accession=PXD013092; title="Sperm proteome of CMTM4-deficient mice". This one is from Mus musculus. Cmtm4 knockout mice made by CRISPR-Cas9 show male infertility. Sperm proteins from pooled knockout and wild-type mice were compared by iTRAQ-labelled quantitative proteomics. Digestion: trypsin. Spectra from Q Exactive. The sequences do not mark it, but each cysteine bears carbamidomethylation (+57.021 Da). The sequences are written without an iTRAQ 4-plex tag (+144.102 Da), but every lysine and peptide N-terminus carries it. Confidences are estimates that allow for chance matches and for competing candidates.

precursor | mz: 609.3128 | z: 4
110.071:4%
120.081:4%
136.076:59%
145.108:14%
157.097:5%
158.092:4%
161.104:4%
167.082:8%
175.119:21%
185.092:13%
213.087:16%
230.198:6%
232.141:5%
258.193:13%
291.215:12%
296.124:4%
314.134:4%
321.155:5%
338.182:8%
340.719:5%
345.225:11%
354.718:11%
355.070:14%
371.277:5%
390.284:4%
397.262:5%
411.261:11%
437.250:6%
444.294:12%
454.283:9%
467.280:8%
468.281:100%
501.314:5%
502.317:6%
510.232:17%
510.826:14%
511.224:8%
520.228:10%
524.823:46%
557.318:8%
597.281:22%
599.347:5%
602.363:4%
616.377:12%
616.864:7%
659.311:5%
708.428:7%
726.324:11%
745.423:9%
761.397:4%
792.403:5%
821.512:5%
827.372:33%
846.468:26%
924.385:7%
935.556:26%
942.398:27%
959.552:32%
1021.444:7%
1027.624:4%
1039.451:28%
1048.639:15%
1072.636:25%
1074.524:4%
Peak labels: 175.119 y1 +R, 338.182 y2 +Y, 437.250 y3 +V, 597.281 y4 +C, 726.324 y5 +E, 827.372 y6 +T, 942.398 y7 +D, 1039.451 y8 +P, 520.228 y8++, 708.428 b3 +KYQ, 354.718 b3++, 821.512 b4 +L, 411.261 b4++, 935.556 b5 +N, 468.281 b5++, 1048.639 b6 +L, 524.823 b6++, 616.864 b8++ +PS, 158.092 y1-NH3, 321.155 y2-NH3, 924.385 y7-H2O, 1021.444 y8-H2O, 511.224 y8-H2O++, 157.097 internal PS-CO, 167.082 internal PS-H2O, 185.092 internal PS, 213.087 internal PD, 296.124 internal PDT-H2O, 314.134 internal PDT, 136.076 Y immonium, 145.108 whole tag
Proposed sequence: KYQLNLPSYPDTECVYR
Estimated probability: 0.99
Modified residues: only the fixed ones
Calculated monoisotopic mass: 2433.2242 Da
Mass error: -0.9 ppm
Backbone bonds with an ion: 13 of 16
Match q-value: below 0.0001
Organism: Mus musculus
Observed mass: 2433.222 Da